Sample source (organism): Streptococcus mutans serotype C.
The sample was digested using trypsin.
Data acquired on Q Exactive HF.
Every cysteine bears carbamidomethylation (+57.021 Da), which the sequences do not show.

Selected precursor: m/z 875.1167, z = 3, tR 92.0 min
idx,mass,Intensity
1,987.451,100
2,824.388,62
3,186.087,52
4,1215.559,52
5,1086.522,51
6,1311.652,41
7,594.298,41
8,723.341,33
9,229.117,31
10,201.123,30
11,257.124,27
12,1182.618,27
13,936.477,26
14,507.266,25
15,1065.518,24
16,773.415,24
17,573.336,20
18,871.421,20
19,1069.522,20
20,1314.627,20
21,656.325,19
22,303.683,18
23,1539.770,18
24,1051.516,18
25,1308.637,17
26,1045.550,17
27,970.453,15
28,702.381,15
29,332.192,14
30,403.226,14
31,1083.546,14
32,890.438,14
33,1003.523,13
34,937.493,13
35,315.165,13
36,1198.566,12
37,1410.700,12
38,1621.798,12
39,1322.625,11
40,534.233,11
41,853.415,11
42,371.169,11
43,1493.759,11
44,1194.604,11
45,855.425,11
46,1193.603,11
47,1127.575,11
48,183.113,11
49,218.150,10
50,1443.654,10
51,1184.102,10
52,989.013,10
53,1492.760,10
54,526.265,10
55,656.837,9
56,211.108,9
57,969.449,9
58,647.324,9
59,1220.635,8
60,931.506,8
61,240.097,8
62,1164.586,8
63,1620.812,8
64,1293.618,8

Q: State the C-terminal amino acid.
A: Lysine, written K.

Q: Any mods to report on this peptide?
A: No, there is none to report.

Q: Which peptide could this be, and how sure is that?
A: NAANYIDKLQALDKEYAEGLANAK, 99%

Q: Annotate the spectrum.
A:
m/z 186.087: b2+
m/z 201.123: y2-NH3+
m/z 218.150: y2+
m/z 240.097: b3-NH3+
m/z 257.124: b3+
m/z 315.165: y3-NH3+
m/z 332.192: y3+
m/z 371.169: b4+
m/z 403.226: y4+
m/z 534.233: b5+
m/z 573.336: y6+
m/z 647.324: b6+
m/z 702.381: y7+
m/z 773.415: y8+
m/z 890.438: b8+
m/z 931.506: y17++
m/z 936.477: y9+
m/z 989.013: y18++
m/z 1003.523: b9+
m/z 1045.550: y19++
m/z 1065.518: y10+
m/z 1184.102: y21++
m/z 1193.603: y11+
m/z 1194.604: b22-H2O++
m/z 1308.637: y12+
m/z 1492.760: y14+
m/z 1493.759: y14+ iso1
m/z 1620.812: y15+
Another precursor seems to contribute: EVLDSRGNPTLEVEVYTESGAFGR [z=3] - b2+ 229.117, y5+ 507.266, y6+ 594.298, y7+ 723.341, y8+ 824.388, b8+ 871.421, y9+ 987.451, b10+ 1069.522, y10+ 1086.522, y11+ 1215.559, b12+ 1311.652, y12+ 1314.627, b14+ 1539.770